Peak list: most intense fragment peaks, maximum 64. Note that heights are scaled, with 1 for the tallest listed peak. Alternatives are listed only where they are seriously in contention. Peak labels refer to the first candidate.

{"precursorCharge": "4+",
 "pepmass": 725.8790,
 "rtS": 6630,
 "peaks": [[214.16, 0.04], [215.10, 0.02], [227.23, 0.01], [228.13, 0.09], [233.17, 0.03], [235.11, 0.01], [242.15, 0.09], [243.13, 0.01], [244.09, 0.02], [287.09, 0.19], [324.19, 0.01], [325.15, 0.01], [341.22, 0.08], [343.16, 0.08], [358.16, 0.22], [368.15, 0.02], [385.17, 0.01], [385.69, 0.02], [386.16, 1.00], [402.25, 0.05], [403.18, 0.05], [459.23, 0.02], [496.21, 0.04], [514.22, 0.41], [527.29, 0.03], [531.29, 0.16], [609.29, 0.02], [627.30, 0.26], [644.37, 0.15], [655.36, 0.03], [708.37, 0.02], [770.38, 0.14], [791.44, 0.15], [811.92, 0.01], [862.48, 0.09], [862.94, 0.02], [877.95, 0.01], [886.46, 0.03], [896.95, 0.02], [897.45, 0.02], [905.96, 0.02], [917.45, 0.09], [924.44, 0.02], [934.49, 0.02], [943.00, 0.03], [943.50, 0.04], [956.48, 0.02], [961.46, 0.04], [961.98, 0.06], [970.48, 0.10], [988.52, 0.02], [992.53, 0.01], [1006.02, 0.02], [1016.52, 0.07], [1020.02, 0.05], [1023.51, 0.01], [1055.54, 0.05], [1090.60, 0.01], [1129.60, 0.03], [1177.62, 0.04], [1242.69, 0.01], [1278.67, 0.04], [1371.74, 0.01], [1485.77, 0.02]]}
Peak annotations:
  402.25 y3 +NLR
  531.29 y4 +E
  644.37 y5 +I
  791.44 y6 +F
  862.48 y7 +A
  1090.60 y9 +EV
  1177.62 y10 +S
  1278.67 y11 +T
  708.37 y12++ +H
  886.46 y15++ +LEN
  943.00 y16++ +L
  992.53 y17++ +V
  527.29 b5
  655.36 b6 +Q
  770.38 b7 +D
  385.69 b7++
  917.45 b8 +F
  459.23 b8++
  1016.52 b9 +V
  1129.60 b10 +L
  1242.69 b11 +L
  1371.74 b12 +E
  1485.77 b13 +N
  811.92 b14++ +H
  905.96 b16++ +TS
  970.48 b17++ +E
  1020.02 b18++ +V
  1055.54 b19++ +A
  877.95 y15-NH3++
  934.49 y16-NH3++
  896.95 b16-H2O++
  897.45 b16-NH3++
  961.98 b17-NH3++
  988.52 a9
  343.16 VQD internal
  943.50 y16++ isotope
What it could be: {"DRVGVQDFVLLENHTSEVAFIENLR": "99%"}
Mods: none | Theoretical neutral mass: 2899.4828 Da | Precursor mass error: +1.4 ppm | Backbone bonds with an ion: 18 of 24 | Source protein: Unconventional myosin-Ic (myo1cb, A0A286Y9H2) | Residues whose order the peaks leave open: D1-V5, N23-R25

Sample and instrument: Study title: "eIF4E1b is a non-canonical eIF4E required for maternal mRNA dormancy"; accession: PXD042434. Biological source: Danio rerio. The peptides come from proteins digested with trypsin. Fragmentation technique: HCD.